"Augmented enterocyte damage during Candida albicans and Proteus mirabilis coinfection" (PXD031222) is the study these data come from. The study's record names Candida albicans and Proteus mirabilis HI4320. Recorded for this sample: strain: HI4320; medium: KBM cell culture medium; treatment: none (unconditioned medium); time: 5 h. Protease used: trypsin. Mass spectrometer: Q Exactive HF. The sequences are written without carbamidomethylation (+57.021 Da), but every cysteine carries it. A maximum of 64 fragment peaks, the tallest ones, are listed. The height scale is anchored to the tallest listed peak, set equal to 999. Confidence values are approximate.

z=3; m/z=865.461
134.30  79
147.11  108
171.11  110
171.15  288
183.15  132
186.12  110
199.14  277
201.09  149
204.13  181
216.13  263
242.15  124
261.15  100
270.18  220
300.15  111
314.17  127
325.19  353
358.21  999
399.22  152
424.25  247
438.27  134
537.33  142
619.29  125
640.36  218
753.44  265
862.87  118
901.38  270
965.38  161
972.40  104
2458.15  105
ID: VVAELQLPINVIGVLAGCENM(ox)PGGK
Confidence: 0.90
Runners-up: -
Modifications: oxidation on M21
Chemical formula: C113H192N30O35S2
Monoisotopic mass: 2593.3608 Da
Cleavages seen: 11 of 24
Protein: Probable cytosol aminopeptidase (pepA, B4F2N1)
Residues: 305-329
Observed mass: 2593.361 Da
Residues whose order the peaks leave open: L5-Q6, P8-A16, G17-E19, N20-M21
Peak identities:
134.30  79 = ?
147.11  108 = y1
171.11  110 = int VA
171.15  288 = a2
183.15  132 = ?
186.12  110 = y2-H2O
199.14  277 = b2
201.09  149 = int AE
204.13  181 = y2
216.13  263 = ?
242.15  124 = int LQ
261.15  100 = y3
270.18  220 = b3
300.15  111 = ?
314.17  127 = int AEL
325.19  353 = int PIN
358.21  999 = y4
399.22  152 = b4
424.25  247 = int PINV
438.27  134 = int LPIN
537.33  142 = ?
619.29  125 = y6
640.36  218 = b6
753.44  265 = b7
862.87  118 = ?
901.38  270 = y9-CH4SO
965.38  161 = y9
972.40  104 = ?
2458.15  105 = ?